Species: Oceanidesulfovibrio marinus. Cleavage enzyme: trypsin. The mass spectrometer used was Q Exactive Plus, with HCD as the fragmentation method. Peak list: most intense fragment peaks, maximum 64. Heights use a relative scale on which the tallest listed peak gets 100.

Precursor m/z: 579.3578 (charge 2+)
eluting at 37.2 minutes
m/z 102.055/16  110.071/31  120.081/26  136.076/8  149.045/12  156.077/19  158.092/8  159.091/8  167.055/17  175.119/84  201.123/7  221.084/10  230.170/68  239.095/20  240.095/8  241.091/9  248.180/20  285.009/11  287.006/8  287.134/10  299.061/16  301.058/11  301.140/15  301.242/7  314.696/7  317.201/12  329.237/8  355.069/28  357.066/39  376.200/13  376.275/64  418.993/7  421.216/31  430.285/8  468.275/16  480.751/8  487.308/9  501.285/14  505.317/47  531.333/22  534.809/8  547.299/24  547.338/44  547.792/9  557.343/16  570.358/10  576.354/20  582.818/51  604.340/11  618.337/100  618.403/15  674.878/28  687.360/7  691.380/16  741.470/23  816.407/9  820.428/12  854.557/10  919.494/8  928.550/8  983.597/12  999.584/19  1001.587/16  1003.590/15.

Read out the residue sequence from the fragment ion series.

Precursor m/z 579.3578 at 2+ works out to 1156.701 Da neutral mass.

Reading from the N-terminal end, the b series starts at a proton (1.007):
b1 317.201: +316.194 = S with the terminal +229.16
b2 430.285: +113.084 = L/I
b3 531.333: +101.048 = T
b5 741.470: +210.137 = tentatively L/I + P, order unknown
b6 854.557: +113.087 = L/I
b7 983.597: +129.040 = E
Difference between MH+ less water and the last b ion: 156.10 = R

These singly charged ions give only part of the sequence: (tmt)-SLT<gap 210.137>LER. L is written for L/I.

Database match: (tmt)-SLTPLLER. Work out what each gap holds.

210.137: PL, 210.137 by calculation
Its calculated mass is 1156.702 Da, and the precursor gives 1156.701.

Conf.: firm
Peak annotations:
y1	175.119
b1	317.201
b2	430.285
b3	531.333
b5	741.470
b6	854.557
b7	983.597
y1-NH3	158.092
y2-NH3	287.134
precursor-H2O 2+	570.358
immonium E	102.055
tag ion	230.170